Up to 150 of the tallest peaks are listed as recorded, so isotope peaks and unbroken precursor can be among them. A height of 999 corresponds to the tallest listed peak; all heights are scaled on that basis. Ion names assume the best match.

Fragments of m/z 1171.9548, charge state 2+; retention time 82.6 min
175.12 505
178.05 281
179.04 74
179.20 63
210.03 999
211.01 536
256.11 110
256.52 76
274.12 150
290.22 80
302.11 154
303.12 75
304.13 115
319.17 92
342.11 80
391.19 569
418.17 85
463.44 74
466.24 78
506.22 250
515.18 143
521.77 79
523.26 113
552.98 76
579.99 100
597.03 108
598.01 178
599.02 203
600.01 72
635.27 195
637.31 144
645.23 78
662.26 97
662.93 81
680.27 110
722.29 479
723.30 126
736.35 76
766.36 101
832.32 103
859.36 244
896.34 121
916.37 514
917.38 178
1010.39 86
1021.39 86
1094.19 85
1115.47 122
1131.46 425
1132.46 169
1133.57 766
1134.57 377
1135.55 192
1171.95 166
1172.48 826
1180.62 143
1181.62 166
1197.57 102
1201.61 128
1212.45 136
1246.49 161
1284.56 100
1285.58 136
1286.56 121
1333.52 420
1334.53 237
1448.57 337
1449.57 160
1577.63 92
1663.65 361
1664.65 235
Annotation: 175.12 [y1], 391.19 [y3], 506.22 [y4], 635.27 [y5], 722.29 [y6], 859.36 [y7], 916.37 [y8], 1131.46 [y10], 1246.49 [y11], 1333.52 [y12], 1448.57 [y13], 1663.65 [y15], 832.32 [y15++], 1021.39 [y19++], 302.11 [b2], 680.27 [b6], 1010.39 [b9], 1212.45 [b11], 342.11 [b3-NH3], 515.18 [b5-H2O], 662.26 [b6-H2O], 274.12 [a2], 1171.95 [precursor++], 303.12 [b2 iso1], 723.30 [y6 iso1], 917.38 [y8 iso1], 1334.53 [y12 iso1], 1449.57 [y13 iso1], 1664.65 [y15 iso1]
Best hit: N[+0.9840]WGSSFSQDSDSQGHSEDSER (0.95)
Chemical formula: C93H131N29O43
Error: -0.2 ppm
Share of listed intensity explained: 47%
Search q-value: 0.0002
Protein match: Filaggrin (FLG, P20930)
Residues: 2562-2582
Neutral mass: 2341.895 Da
Order not fixed by the main ion series: N1-W2, G3-F6, S7-Q8, S12-Q13, S19-E20

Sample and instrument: The sample derives from Homo sapiens. Experimental condition: material: reconstructed human epidermis; treatment: phthalic anhydride (13C). Digestion enzyme: trypsin. Spectrometer: Q Exactive HF.